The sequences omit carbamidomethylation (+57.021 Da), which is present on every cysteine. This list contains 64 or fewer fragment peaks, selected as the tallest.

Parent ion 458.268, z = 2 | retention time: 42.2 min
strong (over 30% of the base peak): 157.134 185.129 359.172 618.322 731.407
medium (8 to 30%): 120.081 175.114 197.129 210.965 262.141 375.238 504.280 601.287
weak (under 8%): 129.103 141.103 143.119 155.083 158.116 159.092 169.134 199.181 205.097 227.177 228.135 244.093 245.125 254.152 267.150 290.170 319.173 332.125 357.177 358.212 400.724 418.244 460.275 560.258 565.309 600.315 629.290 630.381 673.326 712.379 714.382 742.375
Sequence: ALINELSR
How sure: secure
Could also be: -
Molecular formula: C39H70N12O13 | Theoretical neutral mass: 914.5185 Da | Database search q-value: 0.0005 | From protein: 2-oxoglutarate dehydrogenase E1 component (sucA, Q57AX5) | Position in protein: 925-932 | Taxon: Brucella abortus | Residues the ladder does not order: A1-L2, L6-R8
Annotation: 157.134 = a2+; 185.129 = b2+; 199.181 = internal-LI-CO; 227.177 = internal-LI; 228.135 = internal-IN; 244.093 = internal-NE; 245.125 = y2-NH3+; 357.177 = internal-INE; 358.212 = y3-NH3+; 375.238 = y3+; 504.280 = y4+; 600.315 = y5-H2O+; 618.322 = y5+; 714.382 = y6-NH3+; 731.407 = y6+

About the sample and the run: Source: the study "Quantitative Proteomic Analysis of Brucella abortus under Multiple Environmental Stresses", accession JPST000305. Taxonomy: Brucella abortus. Experimental condition: strain: 104-M; material: cells. Protease used: trypsin. Tandem mass spectra were obtained on Q Exactive.